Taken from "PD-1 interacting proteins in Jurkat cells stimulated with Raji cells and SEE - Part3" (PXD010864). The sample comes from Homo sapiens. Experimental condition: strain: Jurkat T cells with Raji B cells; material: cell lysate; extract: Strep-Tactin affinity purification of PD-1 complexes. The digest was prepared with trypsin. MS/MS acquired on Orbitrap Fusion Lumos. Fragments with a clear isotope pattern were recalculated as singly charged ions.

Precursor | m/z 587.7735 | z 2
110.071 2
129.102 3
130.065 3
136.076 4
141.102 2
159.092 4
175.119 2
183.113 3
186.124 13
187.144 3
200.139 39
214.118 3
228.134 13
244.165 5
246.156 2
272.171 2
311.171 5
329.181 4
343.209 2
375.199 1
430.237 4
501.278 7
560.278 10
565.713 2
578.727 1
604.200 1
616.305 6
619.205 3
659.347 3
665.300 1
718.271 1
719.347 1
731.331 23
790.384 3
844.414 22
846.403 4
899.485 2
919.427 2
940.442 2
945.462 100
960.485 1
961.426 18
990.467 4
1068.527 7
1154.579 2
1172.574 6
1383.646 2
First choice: [+57.0215]-GVDC[+57.0215]DIDVPK
Confidence: weak
Neutral mass: 1173.532 Da
Labelled peaks: y8 at 961.43 | a2 at 186.12 | y2 at 244.17 | y7 at 846.40 | b2 at 214.12 | y1-H2O at 129.10 | b5 at 604.20